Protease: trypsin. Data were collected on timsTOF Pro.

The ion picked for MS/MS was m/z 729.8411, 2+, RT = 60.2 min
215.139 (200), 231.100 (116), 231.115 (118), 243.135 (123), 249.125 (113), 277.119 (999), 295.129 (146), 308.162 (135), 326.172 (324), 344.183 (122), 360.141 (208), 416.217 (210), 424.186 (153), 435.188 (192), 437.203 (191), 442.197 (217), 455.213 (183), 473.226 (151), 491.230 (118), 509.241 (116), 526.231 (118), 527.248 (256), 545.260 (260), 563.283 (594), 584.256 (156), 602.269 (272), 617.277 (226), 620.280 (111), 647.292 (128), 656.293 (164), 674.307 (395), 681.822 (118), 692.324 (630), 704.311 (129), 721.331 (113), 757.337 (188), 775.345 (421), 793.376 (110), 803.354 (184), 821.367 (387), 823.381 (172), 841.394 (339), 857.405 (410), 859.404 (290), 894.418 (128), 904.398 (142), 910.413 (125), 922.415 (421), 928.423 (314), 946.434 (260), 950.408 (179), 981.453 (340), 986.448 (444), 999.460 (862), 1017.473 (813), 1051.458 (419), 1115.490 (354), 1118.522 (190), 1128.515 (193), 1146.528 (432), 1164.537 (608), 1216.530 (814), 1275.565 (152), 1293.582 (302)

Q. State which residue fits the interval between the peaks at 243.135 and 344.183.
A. The two peaks differ by 101.048; this matches threonine (T), residue mass 101.048.

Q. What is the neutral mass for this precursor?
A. Taking the proton mass 1.00728 off the m/z and then multiplying by 2 gives 1457.668 Da.

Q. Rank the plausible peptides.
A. ELTEEKESAFEF
Reliability: 0.99

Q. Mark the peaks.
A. 215.139 [a2]; 231.100 [int TE]; 243.135 [b2]; 277.119 [y2-18]; 295.129 [y2]; 326.172 [b3-18]; 344.183 [b3]; 360.141 [int TEE]; 416.217 [int KESA]; 424.186 [y3-18]; 435.188 [int ESAF]; 442.197 [y3]; 455.213 [b4-18]; 473.226 [b4]; 509.241 [b9^2]; 584.256 [b5-18]; 602.269 [b5]; 647.292 [b11^2]; 721.331 [parent-17^2]; 841.394 [b7-18]; 857.405 [y7]; 859.404 [b7]; 928.423 [b8-18]; 946.434 [b8]; 986.448 [y8]; 999.460 [b9-18]; 1017.473 [b9]; 1115.490 [y9]; 1146.528 [b10-18]; 1164.537 [b10]; 1216.530 [y10]; 1275.565 [b11-18]; 1293.582 [b11]